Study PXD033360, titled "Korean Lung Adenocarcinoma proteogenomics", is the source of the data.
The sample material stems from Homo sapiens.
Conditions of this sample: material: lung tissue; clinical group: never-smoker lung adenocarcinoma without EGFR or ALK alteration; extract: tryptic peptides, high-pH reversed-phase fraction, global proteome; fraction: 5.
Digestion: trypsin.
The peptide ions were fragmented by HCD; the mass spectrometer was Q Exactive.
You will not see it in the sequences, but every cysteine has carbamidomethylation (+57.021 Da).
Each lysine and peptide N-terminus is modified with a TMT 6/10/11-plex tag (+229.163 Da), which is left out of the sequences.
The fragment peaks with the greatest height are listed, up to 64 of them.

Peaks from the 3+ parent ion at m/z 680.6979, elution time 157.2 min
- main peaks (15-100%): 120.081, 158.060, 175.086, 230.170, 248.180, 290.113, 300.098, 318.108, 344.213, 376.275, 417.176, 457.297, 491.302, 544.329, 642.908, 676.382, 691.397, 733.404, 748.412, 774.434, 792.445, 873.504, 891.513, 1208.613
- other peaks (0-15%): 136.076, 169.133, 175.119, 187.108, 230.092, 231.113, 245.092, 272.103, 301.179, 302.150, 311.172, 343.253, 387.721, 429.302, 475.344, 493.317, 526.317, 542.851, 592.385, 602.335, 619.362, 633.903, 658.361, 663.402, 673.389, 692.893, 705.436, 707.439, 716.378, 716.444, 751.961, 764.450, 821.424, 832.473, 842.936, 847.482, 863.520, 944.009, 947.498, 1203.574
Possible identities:
1. NISFTVW[Oxidation]DVGGQDK, very likely, 90%
Modifications: oxidation on W7
Elemental formula: C86[13C]8H144N20[15N]2O28
Calculated mass: 2039.0730 Da
Matched intensity: 72%
Neutral mass: 2039.072 Da
Order not fixed by the main ion series: none
Fragment annotation:
* 120.081 = F immonium
* 230.170 = cleaved tag
* 290.113 = int(W[Oxidation]D-CO)
* 301.179 = y3-H2O^2
* 302.150 = int(VW[Oxidation])
* 318.108 = int(W[Oxidation]D)
* 344.213 = b1
* 376.275 = y1
* 417.176 = int(VW[Oxidation]D)
* 429.302 = a2
* 457.297 = b2
* 491.302 = y2
* 526.317 = b3-H2O
* 544.329 = b3
* 602.335 = y3-NH3
* 619.362 = y3
* 663.402 = a4
* 673.389 = b4-H2O
* 676.382 = y4
* 691.397 = b4
* 716.378 = y5-NH3
* 733.404 = y5
* 764.450 = a5
* 774.434 = b5-H2O
* 792.445 = b5
* 832.473 = y6
* 863.520 = a6
* 873.504 = b6-H2O
* 891.513 = b6
* 947.498 = y7
* 1208.613 = b8